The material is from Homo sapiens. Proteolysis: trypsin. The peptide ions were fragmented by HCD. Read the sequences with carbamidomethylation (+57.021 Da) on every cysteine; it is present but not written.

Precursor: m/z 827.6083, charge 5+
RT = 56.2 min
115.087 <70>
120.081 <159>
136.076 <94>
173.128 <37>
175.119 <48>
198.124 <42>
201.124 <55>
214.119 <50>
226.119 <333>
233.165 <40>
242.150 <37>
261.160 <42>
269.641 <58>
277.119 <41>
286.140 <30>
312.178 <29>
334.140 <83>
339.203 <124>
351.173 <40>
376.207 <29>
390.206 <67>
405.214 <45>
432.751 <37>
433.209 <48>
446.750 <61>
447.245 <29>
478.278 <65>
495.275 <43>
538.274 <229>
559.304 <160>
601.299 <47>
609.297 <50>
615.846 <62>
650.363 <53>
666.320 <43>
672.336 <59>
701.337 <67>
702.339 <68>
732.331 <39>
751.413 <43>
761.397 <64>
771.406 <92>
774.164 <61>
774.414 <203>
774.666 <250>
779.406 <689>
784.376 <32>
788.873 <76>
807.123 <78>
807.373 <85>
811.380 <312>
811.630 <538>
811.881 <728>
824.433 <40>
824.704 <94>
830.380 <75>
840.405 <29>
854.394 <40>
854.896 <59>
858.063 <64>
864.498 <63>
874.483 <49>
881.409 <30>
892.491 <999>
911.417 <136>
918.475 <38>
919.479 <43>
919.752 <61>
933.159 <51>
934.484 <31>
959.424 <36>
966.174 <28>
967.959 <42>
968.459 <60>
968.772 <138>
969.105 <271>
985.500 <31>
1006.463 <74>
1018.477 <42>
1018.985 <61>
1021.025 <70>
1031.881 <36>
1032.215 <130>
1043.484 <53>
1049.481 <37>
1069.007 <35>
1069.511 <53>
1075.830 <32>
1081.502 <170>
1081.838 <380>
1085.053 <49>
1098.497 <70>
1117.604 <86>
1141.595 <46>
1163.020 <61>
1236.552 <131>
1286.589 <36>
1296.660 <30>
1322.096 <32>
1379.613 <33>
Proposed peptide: LGGHITAEIPQIFDAVFECTLNMINKDFEEYPEHR (confidence 99%)
Mods: only the fixed ones; Precursor mass error: +9.4 ppm; Bond coverage: 24 of 34; Source protein: Exportin-1 (XPO1, O14980); Protein's organism: Homo sapiens; Measured neutral mass: 4133.005 Da
Labelled peaks: b9 = 892.491, b8 = 779.406, y26+++ isotope = 1081.838, internal-PQ = 226.119, y23+++ isotope = 969.105, y4 = 538.274, y26+++ = 1081.502, b11++ = 559.304, imm F = 120.081, y23+++ = 968.772, y14++ = 911.417, y19++ = 1236.552, internal-IPQ = 339.203, y19+++ = 824.704, imm Y = 136.076, b11 = 1117.604, internal-FDA = 334.140, y12++ = 788.873, y6 = 830.380, y24+++ = 1006.463, y17++ = 1098.497, y5 = 701.337, b8++ = 390.206, b5 = 478.278, b8-H2O = 761.397, a9 = 864.498, b12++ = 615.846, y18++ = 1163.020, y22+++ = 919.752, b9++ = 446.750, y16++ isotope = 1018.985, y15++ isotope = 968.459, y13++ isotope = 854.896, internal-PQIFDA = 672.336, y4++ = 269.641, b7 = 650.363, b9-H2O = 874.483, y1 = 175.119, internal-FDAV = 433.209, internal-PQIFD = 601.299, a8 = 751.413, b10++ = 495.275, y16++ = 1018.477, internal-IF = 261.160, internal-PQ-CO = 198.124, y15++ = 967.959, internal-FE = 277.119, y13++ = 854.394, y5++ = 351.173, internal-IF-CO = 233.165, y11++ = 732.331, internal-QI = 242.150, y7 = 959.424, internal-DAV = 286.140, y21+++ = 881.409, y2 = 312.178